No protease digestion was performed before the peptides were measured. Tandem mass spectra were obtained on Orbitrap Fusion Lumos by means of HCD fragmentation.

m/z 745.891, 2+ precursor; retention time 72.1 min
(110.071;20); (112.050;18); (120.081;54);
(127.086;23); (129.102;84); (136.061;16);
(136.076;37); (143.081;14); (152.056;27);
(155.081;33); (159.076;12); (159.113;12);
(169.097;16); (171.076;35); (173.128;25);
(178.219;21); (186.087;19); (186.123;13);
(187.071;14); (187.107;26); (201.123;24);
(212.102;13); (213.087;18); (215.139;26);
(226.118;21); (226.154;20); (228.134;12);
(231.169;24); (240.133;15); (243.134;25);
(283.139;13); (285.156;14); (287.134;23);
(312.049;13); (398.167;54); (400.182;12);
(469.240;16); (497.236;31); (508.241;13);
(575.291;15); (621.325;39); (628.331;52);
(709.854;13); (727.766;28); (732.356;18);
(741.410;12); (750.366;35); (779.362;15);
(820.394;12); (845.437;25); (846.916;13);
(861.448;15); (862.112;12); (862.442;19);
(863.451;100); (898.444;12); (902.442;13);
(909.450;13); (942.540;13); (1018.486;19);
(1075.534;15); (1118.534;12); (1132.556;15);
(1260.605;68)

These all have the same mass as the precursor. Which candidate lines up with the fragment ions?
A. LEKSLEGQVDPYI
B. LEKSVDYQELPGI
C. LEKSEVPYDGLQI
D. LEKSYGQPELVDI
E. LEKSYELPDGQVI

Choice E (LEKSYELPDGQVI). The b and y ion matches total 1 for A, 1 for B, 2 for C, 2 for D and 10 for E.

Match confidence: 0.99
Assigned peaks: 136.08 immonium Y, 215.14 a2, 231.17 y2, 243.13 b2, 285.16 int. GQV, 398.17 int. PDGQ, 400.18 int. DGQV, 497.24 int. PDGQV, 508.24 int. EKSY, 621.33 b5, 628.33 y6, 732.36 b6-H2O, 741.41 y7, 750.37 b6, 845.44 b7-H2O, 863.45 b7, 1075.53 b9, 1132.56 b10, 1260.61 b11